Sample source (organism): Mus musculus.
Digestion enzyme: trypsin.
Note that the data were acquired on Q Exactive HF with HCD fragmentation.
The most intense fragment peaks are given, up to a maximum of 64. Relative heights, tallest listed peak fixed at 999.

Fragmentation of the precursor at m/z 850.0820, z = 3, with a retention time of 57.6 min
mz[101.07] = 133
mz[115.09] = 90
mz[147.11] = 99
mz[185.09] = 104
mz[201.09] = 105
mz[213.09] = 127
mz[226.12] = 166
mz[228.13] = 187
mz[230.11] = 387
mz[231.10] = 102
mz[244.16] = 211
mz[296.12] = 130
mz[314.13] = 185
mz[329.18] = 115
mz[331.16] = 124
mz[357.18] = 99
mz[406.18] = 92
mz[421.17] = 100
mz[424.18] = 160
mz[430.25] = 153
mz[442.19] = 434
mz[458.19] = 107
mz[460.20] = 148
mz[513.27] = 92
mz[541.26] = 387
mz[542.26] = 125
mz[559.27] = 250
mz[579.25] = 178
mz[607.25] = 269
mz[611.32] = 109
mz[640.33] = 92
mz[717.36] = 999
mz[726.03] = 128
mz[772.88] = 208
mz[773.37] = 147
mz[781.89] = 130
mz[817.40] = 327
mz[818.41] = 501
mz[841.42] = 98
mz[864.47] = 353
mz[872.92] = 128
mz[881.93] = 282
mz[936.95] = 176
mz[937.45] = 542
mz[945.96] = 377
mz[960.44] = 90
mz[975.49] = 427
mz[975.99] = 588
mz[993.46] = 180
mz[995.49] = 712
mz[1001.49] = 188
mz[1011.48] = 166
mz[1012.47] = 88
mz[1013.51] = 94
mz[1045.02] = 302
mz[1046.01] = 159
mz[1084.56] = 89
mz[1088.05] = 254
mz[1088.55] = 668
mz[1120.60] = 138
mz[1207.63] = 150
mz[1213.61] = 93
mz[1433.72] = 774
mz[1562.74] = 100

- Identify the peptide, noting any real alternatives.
  ETTQVVQEAEPESGAQPRPGYFK
ID confidence: confident

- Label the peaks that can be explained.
  y1 +K: 147.11
y5: 611.32
y7 +PR: 864.47
y10 +GAQ: 1120.60
y11 +S: 1207.63
y13 +PE: 1433.72
y13(2+): 717.36
y14 +E: 1562.74
y14(2+): 781.89
y15(2+) +A: 817.40
y16(2+) +E: 881.93
y17(2+) +Q: 945.96
y18(2+) +V: 995.49
y19(2+) +V: 1045.02
b2 +ET: 231.10
b4 +TQ: 460.20
b5 +V: 559.27
y8-17: 975.49
y14-18(2+): 772.88
y14-17(2+): 773.37
y16-18(2+): 872.92
y17-18(2+): 936.95
y17-17(2+): 937.45
b2-18: 213.09
b3-18: 314.13
b4-18: 442.19
b5-18: 541.26
b6-18: 640.33
internal EA: 201.09
internal QP: 226.12
internal QV: 228.13
internal TQ: 230.11
internal TQV: 329.18
internal TTQ: 331.16
internal VQE: 357.18
internal QEAE: 458.19
immonium Q: 101.07

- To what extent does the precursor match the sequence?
  m/z calculated: 850.0820. Resulting error: 0.0 ppm.

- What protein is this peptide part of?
  Protein PRRC2C (Prrc2c, Q3TLH4), residues 616 to 638.